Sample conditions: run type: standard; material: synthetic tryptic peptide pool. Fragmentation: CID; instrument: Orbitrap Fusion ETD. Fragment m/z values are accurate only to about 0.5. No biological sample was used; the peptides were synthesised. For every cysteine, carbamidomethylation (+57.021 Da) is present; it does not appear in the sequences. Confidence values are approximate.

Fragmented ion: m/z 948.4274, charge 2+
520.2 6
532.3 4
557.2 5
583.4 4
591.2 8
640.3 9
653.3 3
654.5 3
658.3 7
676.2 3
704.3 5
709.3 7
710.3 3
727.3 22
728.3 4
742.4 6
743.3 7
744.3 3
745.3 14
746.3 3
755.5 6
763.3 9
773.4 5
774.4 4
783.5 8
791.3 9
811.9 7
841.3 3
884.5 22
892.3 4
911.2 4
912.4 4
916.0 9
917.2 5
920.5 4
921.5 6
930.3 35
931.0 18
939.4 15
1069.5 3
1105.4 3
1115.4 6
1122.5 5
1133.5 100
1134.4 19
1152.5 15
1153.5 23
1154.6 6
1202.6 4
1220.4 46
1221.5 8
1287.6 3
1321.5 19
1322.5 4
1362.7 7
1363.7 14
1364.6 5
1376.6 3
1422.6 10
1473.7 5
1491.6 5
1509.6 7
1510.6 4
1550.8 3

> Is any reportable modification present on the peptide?
None.

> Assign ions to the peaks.
520.2 y4
557.2 b6-H2O
591.2 y5
658.3 b7-H2O
676.2 b7
704.3 y6
745.3 b8-H2O
746.3 b8-H2O M+1
755.5 y15++
763.3 b8
773.4 y7-H2O
791.3 y7
811.9 y16++
892.3 y8
930.3 b10-NH3
939.4 p-H2O++
1105.4 b12
1115.4 y11-H2O
1133.5 y11
1134.4 y11 M+1
1202.6 y12-H2O
1220.4 y12
1221.5 y12 M+1
1287.6 b14-H2O
1321.5 y13
1322.5 y13 M+1
1376.6 b15
1422.6 y14
1473.7 b16-H2O
1509.6 y15
1510.6 y15 M+1

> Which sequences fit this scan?
GSELSTTSPSGTSLADDDR (confidence 99%)

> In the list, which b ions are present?
b7, b8, b12 and b15.